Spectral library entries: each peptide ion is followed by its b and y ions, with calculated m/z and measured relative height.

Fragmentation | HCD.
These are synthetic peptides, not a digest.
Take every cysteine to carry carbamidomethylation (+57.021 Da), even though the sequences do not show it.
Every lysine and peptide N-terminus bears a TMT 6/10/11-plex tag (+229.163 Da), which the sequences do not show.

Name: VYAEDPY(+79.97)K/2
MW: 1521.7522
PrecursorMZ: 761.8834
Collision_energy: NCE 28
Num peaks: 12
329.239 19 b1
376.276 5 y1
492.302 9 b2
563.339 6 b3
692.382 13 b4
716.358 100 y3
807.409 94 b5
831.385 10 y4
960.428 3 y5
1031.465 4 y6
1147.491 2 b7
1194.528 12 y7

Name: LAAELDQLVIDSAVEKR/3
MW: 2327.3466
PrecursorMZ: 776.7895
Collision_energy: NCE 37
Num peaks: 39
175.119 19 y1
266.692 38 y2++
331.213 2 y3++
343.254 31 b1
380.748 2 y4++
414.291 23 b2
416.266 3 y5++
459.782 100 y6++
485.328 20 b3
517.296 5 y7++
532.377 12 y2
573.838 10 y8++
614.371 50 b4
623.372 10 y9++
661.419 4 y3
679.914 5 y10++
727.455 23 b5
743.943 22 y11++
760.488 5 y4
801.457 5 y12++
831.525 5 y5
842.482 40 b6
857.999 6 y13++
918.557 20 y6
922.520 4 y14++
958.039 6 y15++
970.541 33 b7
993.557 12 y16++
1033.584 19 y7
1077.625 6 b16++
1083.625 14 b8
1146.668 22 y8
1182.693 7 b9
1245.736 12 y9
1295.777 2 b10
1358.820 4 y10
1410.804 6 b11
1486.879 1 y11
1601.906 2 y12

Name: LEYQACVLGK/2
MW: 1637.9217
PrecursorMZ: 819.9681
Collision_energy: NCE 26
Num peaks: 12
343.254 50 b1
433.297 100 y2
472.297 100 b2
546.381 50 y3
763.419 50 b4
805.480 50 y5
834.456 50 b5
876.517 50 y6
1093.555 50 b7
1167.639 50 y8
1206.639 50 b8
1296.682 50 y9

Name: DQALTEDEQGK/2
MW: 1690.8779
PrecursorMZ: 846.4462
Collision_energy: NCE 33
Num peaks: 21
345.197 100 b1
376.276 43 y1
433.297 58 y2
473.256 61 b2
544.293 78 b3
561.356 43 y3
657.377 68 b4
674.351 5 y10++
690.398 85 y4
758.425 28 b5
805.425 36 y5
887.467 28 b6
934.468 24 y6
1002.494 59 b7
1035.516 48 y7
1131.537 17 b8
1148.600 26 y8
1219.637 18 y9
1259.595 11 b9
1316.617 5 b10
1347.695 13 y10

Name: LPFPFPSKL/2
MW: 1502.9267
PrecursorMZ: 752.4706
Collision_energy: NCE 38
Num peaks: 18
337.226 8 y4++
343.254 100 b1
410.760 3 y5++
440.307 9 b2
459.287 7 y6++
489.360 6 y2
532.821 3 y7++
576.392 4 y3
581.347 2 y8++
587.375 20 b3
673.445 85 y4
686.923 3 b8++
820.513 9 y5
831.497 6 b5
917.566 62 y6
1015.581 1 b7
1064.634 9 y7
1161.687 48 y8

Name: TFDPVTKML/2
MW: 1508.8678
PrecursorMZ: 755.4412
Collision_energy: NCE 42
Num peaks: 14
331.218 27 b1
478.286 13 b2
593.313 100 b3
620.400 12 y3
624.374 3 b7++
689.894 1 b8++
690.366 7 b4
721.448 19 y4
789.434 8 b5
820.516 4 y5
890.482 4 b6
917.569 38 y6
1032.596 4 y7
1179.665 3 y8